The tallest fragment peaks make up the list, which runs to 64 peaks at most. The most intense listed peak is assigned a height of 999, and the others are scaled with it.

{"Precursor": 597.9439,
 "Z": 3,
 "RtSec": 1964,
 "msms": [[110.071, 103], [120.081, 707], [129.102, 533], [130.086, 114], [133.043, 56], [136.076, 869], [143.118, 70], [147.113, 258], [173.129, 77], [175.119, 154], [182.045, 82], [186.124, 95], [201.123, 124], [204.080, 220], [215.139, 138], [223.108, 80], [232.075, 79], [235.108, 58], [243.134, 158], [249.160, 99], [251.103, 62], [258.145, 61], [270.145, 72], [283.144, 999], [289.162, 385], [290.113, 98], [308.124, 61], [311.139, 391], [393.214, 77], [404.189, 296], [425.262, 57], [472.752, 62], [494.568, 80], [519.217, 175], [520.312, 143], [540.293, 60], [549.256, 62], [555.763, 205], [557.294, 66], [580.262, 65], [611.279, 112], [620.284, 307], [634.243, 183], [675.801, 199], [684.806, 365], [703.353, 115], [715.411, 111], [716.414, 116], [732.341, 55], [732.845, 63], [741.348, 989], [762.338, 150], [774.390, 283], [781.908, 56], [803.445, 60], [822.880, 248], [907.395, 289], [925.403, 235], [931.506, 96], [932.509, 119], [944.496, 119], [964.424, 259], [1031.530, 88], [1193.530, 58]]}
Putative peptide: FYLEEGKYKDDN[+0.9840]GGR (0.99)
Molecular formula: C79H114N20O28
From protein: Membrane protein insertase YidC (yidC, A0AA86AM83)
Position in protein: 100-114
Protein's organism: Sulfurospirillum multivorans
Ion assignments:
175.119  y1
289.162  y3
404.189  y4
519.217  y5
634.243  y6
762.338  y7
925.403  y8
555.763  y10^2+
620.284  y11^2+
684.806  y12^2+
741.348  y13^2+
494.568  y13^3+
822.880  y14^2+
311.139  b2
907.395  y8-H2O
611.279  y11-H2O^2+
675.801  y12-H2O^2+
732.341  y13-H2O^2+
283.144  a2
186.124  int(GK)
215.139  int(LE-CO)
243.134  int(LE)
120.081  immonium F
136.076  immonium Y
732.845  y13-H2O^2+ M+1

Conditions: The study covers Sulfurospirillum multivorans and Sulfurospirillum cavolei NBRC 109482. Cells lysed by bead mill; crude extract run briefly into SDS gel, band excised, reduced, alkylated, trypsin digested, ZipTip desalted; nano-LC C18 90 min gradient, Orbitrap Fusion DDA with HCD. The sample: material: cells; extract: crude extract, short SDS gel cleanup. The proteins had been digested by trypsin. MS instrument: Orbitrap Fusion | fragmentation: HCD.